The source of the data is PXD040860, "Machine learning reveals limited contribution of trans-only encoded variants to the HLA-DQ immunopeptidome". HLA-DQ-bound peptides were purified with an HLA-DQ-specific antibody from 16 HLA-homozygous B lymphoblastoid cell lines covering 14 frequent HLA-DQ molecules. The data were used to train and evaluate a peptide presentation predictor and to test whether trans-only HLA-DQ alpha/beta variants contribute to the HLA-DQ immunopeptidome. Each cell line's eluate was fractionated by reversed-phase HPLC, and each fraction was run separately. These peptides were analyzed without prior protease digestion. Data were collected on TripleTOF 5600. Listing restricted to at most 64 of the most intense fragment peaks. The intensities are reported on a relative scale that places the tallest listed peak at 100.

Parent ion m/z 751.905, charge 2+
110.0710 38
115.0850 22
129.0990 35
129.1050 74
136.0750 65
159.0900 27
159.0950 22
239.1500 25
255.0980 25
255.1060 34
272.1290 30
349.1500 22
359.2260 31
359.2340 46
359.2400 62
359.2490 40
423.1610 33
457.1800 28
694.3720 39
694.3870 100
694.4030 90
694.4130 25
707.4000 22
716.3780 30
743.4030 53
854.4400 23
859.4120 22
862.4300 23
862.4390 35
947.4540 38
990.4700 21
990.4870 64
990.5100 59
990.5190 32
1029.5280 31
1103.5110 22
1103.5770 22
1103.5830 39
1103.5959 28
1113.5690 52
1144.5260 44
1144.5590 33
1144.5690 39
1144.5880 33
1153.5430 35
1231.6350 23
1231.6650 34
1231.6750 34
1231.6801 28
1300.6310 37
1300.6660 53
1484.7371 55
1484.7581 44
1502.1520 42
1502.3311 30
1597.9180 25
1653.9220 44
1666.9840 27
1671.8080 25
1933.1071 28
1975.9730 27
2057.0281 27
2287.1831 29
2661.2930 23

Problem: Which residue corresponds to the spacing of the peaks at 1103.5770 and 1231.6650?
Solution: The gap comes to 128.0880. The residue that fits is lysine (K), residue mass 128.0950.

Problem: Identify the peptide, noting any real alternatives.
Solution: DRKLGAWVCDRLA (confident, 99%)

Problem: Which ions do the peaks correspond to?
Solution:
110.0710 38 ?
115.0850 22 ?
129.0990 35 ?
129.1050 74 ?
136.0750 65 ?
159.0900 27 immonium W
159.0950 22 ?
239.1500 25 ?
255.0980 25 ?
255.1060 34 b2-NH3
272.1290 30 ?
349.1500 22 ?
359.2260 31 ?
359.2340 46 ?
359.2400 62 y3
359.2490 40 ?
423.1610 33 ?
457.1800 28 ?
694.3720 39 ?
694.3870 100 y12++
694.4030 90 ?
694.4130 25 ?
707.4000 22 ?
716.3780 30 ?
743.4030 53 ?
854.4400 23 ?
859.4120 22 ?
862.4300 23 y7
862.4390 35 ?
947.4540 38 ?
990.4700 21 ?
990.4870 64 y9
990.5100 59 ?
990.5190 32 ?
1029.5280 31 b9
1103.5110 22 ?
1103.5770 22 y10
1103.5830 39 ?
1103.5959 28 ?
1113.5690 52 ?
1144.5260 44 ?
1144.5590 33 b10
1144.5690 39 ?
1144.5880 33 ?
1153.5430 35 ?
1231.6350 23 ?
1231.6650 34 y11
1231.6750 34 ?
1231.6801 28 ?
1300.6310 37 ?
1300.6660 53 b11
1484.7371 55 ?
1484.7581 44 ?
1502.1520 42 ?
1502.3311 30 ?
1597.9180 25 ?
1653.9220 44 ?
1666.9840 27 ?
1671.8080 25 ?
1933.1071 28 ?
1975.9730 27 ?
2057.0281 27 ?
2287.1831 29 ?
2661.2930 23 ?

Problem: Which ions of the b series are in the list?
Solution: b9, b10 and b11.

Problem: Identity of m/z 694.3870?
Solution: m/z 694.3870 is labelled y12++, which refers to the last 12 residues (RKLGAWVCDRLA), charge 2+.

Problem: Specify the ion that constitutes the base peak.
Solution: At m/z 694.3870: y12++, corresponding to the last 12 residues (RKLGAWVCDRLA), charge 2+.